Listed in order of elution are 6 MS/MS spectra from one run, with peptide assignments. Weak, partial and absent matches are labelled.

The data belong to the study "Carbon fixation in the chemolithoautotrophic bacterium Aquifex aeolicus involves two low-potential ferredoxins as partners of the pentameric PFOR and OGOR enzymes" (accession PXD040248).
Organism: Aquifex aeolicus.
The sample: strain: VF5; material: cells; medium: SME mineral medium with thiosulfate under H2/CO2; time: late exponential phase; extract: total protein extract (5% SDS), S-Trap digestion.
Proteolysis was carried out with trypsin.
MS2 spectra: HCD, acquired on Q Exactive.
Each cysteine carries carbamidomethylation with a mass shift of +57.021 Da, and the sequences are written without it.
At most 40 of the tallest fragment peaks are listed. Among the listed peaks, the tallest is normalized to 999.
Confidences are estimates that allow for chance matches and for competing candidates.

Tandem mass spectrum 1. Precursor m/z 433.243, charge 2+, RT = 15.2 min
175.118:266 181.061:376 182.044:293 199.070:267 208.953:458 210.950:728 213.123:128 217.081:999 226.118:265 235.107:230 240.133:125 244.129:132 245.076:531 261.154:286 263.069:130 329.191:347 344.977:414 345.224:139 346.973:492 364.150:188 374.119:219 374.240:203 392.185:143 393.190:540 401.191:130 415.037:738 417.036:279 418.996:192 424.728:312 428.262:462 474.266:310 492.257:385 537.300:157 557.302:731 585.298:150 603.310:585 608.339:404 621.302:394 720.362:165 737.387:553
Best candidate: KEAYLNK
Confidence: secure, 99%
Calculated monoisotopic mass: 864.4705 Da
Bond coverage: 5 of 6
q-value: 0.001
Source protein: Small ribosomal subunit protein bS1 (rpsA, O67462)
Cleavage: one end was not made by the enzyme
Residues the ladder does not order: N6-K7
Interpreted peaks:
240.133: b2-H2O
244.129: y2-NH3
261.154: y2
374.240: y3
424.728: precursor-NH3++
537.300: y4
608.339: y5
720.362: y6-NH3
737.387: y6

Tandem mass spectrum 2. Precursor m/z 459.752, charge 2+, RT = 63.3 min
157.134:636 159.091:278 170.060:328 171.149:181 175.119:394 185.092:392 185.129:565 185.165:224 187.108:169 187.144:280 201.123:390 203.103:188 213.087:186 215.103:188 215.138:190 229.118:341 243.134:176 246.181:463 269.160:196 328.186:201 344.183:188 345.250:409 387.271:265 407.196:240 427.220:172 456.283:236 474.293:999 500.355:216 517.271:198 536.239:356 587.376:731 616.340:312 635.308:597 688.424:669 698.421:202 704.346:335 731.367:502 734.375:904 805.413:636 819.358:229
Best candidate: LAVVEMEK
Confidence: secure, 99%
Calculated monoisotopic mass: 917.4892 Da
Bond coverage: 5 of 7
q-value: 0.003
Source protein: Phosphoenolpyruvate synthase (ppsA, O67899)
Cleavage: one end was not made by the enzyme
Residues the ladder does not order: M6-K8
Interpreted peaks:
157.134: a2
185.129: b2
328.186: internal VVE
407.196: y3
536.239: y4
635.308: y5
734.375: y6
805.413: y7

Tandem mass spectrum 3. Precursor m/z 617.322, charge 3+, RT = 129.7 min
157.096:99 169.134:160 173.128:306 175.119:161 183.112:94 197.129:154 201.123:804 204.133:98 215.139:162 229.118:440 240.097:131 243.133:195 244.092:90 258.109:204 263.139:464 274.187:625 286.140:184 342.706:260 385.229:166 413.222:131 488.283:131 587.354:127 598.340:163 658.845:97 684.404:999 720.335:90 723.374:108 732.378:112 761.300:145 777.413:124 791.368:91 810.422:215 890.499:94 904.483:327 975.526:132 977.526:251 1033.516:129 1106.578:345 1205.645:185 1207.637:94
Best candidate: VEGVEQVESLEEMLKK isolated at M+3
Confidence: probable, 85%
Alternatives: VEGVEQ[Deamidated]VESLEEMLKK isolated at M+2 (outside chance, 5%)
Calculated monoisotopic mass: 1845.9394 Da
Bond coverage: 7 of 15
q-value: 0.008
Source protein: TIGR00725 family protein (aq_134, O66531)
Residues the ladder does not order: V1-E2, V4-Q6, E11-K16
Interpreted peaks under the best match:
201.123: a2
229.118: b2
286.140: b3
658.845: y11-NH3++
723.374: b7-H2O
777.413: y6
890.499: y7
977.526: y8
1106.578: y9
1205.645: y10

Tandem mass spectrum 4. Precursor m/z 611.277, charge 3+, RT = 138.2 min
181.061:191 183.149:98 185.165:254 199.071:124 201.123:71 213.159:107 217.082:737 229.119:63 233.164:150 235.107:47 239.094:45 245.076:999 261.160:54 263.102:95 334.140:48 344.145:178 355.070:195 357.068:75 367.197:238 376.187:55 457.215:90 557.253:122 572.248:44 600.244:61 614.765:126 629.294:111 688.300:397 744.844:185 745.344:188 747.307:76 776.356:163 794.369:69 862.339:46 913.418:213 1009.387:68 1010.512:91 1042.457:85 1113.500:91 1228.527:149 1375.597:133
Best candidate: DEVIFDAEHFFDGYK
Confidence: secure, 99%
Calculated monoisotopic mass: 1830.8101 Da
Bond coverage: 10 of 14
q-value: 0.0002
Source protein: (R)-citramalate synthase (cimA, O66682)
Cleavage: one end was not made by the enzyme
Residues the ladder does not order: D1-E2, F11-D12, G13-K15
Interpreted peaks:
185.165: internal VI-CO
201.123: internal EV-CO
213.159: internal VI
217.082: a2
229.119: internal EV
233.164: internal IF-CO
235.107: internal FD-CO
245.076: b2
261.160: internal IF
263.102: internal FD
334.140: internal FDA
344.145: b3
367.197: y3
376.187: internal IFD
457.215: y7++
557.253: y9++
614.765: y10++
629.294: y5
688.300: y11++
744.844: y12++
745.344: y12++ M+1
776.356: y6
794.369: y13++
913.418: y7
1042.457: y8
1113.500: y9
1228.527: y10
1375.597: y11

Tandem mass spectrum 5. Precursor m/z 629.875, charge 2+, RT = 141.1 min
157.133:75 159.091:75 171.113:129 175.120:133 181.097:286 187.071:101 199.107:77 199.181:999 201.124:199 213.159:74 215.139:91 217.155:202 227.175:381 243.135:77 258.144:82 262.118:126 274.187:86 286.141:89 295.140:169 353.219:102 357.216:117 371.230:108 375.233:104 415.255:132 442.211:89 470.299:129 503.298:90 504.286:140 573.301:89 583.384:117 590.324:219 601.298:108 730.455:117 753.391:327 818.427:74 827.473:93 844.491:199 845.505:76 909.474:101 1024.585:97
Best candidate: IIGSLVFNPTVV
Confidence: secure, 99%
Calculated monoisotopic mass: 1257.7333 Da
Bond coverage: 6 of 11
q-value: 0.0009
Source protein: Threonine synthase (thrC1, O66864)
Cleavage: one end was not made by the enzyme
Residues the ladder does not order: G3-S4, L5-V6, P9-T10
Interpreted peaks:
171.113: internal IG
181.097: internal PT-H2O
199.107: internal PT
199.181: a2
201.124: internal SL
213.159: internal LV
217.155: y2
227.175: b2
258.144: internal IGS
262.118: internal FN
353.219: b4-H2O
357.216: internal GSLV
371.230: b4
415.255: y4
583.384: b6
730.455: b7
827.473: b8-NH3
844.491: b8
1024.585: b10-H2O

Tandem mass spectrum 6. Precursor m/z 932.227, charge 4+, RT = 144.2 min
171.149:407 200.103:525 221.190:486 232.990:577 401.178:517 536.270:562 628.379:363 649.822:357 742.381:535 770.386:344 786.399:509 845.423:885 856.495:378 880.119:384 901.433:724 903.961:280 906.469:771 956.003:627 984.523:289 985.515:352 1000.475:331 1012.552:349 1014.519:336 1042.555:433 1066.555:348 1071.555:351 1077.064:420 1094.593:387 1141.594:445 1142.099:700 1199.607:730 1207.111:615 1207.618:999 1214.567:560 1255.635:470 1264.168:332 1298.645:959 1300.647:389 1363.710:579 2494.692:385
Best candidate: IPGGMISNMVAQLMEAN[Deamidated]ALDKIEEALEEVPRVEK
Confidence: favoured, 70%
Interpreted peaks:
628.379: y5
770.386: b8
856.495: y7
901.433: b9
903.961: y33++++
984.523: y17++
985.515: y8
1071.555: b11
1141.594: b22-NH3++
1142.099: y20++
1199.607: b12
1207.618: y21++
1255.635: y22-NH3++
1264.168: y22++
1363.710: y24++